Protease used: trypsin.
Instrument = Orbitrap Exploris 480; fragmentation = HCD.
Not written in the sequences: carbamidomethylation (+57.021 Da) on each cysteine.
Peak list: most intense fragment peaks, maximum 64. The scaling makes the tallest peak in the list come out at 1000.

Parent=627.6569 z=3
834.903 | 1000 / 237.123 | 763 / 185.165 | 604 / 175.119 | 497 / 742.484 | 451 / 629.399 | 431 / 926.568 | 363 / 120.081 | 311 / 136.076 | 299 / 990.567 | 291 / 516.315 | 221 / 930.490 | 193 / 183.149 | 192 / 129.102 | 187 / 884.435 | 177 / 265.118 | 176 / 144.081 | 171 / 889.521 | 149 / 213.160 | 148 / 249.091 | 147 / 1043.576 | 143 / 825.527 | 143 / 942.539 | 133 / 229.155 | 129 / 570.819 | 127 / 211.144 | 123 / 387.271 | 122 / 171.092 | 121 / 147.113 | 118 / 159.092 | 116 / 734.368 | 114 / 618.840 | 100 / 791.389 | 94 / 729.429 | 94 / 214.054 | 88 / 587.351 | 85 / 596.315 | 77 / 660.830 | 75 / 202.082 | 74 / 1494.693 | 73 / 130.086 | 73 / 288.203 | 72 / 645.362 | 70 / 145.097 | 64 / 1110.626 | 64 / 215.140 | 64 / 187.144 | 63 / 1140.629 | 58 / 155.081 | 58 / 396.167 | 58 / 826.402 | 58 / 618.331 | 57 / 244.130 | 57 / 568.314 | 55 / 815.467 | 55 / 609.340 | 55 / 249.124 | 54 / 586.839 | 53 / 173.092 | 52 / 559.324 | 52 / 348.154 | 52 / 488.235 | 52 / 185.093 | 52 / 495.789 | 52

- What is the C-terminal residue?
  R, that is, arginine.

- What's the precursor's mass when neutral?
  It comes to 1879.949 Da, via (m/z − 1.00728) × 3.

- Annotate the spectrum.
  y1 +R (175.119), y4 +IID (516.315), y5 +E (645.362), y9++ (596.315), y10++ +E (660.830), y11++ +F (734.368), y12++ +N (791.389), y13++ +S (834.903), y14++ +V (884.435), b2 +LV (213.160), a2 (185.165), imm F (120.081)

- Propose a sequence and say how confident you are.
  1. LVSNFEQFRDEIIDR: 0.99

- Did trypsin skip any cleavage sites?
  The count is 1, after R9.

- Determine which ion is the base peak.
  m/z 834.903 represents y13++, namely the last 13 residues (SNFEQFRDEIIDR), charge 2+.